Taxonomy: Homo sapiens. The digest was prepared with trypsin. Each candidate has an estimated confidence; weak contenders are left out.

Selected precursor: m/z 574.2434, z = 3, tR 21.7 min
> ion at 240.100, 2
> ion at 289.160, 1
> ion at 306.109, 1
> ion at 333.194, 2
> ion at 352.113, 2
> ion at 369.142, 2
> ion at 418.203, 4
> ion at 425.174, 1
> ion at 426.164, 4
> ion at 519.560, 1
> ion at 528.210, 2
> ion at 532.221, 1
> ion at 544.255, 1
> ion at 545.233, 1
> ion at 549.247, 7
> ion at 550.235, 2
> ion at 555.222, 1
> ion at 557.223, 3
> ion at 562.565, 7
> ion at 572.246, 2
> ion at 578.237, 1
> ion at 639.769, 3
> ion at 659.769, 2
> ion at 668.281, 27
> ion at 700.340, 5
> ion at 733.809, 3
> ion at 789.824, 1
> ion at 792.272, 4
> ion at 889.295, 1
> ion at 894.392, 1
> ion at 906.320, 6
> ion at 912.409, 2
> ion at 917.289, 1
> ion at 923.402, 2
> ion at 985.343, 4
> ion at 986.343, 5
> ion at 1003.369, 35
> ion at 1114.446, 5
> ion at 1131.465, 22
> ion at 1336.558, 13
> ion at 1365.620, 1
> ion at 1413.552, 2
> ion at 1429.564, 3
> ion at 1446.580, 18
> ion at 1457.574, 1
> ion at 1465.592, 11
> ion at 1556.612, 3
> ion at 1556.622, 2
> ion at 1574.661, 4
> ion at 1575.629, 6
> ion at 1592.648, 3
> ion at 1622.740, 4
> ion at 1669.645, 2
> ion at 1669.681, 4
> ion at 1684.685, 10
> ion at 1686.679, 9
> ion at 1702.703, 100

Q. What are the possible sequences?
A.
#1 QQEGFKPNY[Phospho]MENR, very strong

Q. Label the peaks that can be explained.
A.
1003.37 → y7
668.28 → y10^2
1131.47 → y8
1446.58 → y11-H2O
549.25 → y4
1575.63 → y12-NH3
906.32 → y6
986.34 → y7-NH3
1114.45 → y8-NH3
700.34 → b6-H2O
792.27 → y5
426.16 → b4-NH3
418.20 → y3
1592.65 → y12
557.22 → y8-H2O^2
639.77 → y9^2
572.25 → b5-H2O
369.14 → b3-NH3
912.41 → b8-NH3
659.77 → y10-NH3^2
240.10 → b2-NH3
333.19 → int GFK
425.17 → b4-H2O
289.16 → y2
532.22 → y4-NH3
889.30 → y6-NH3

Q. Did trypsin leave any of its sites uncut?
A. Zero missed sites.

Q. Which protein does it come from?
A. Paraspeckle component 1 (PSPC1, Q8WXF1), residues 375 to 387.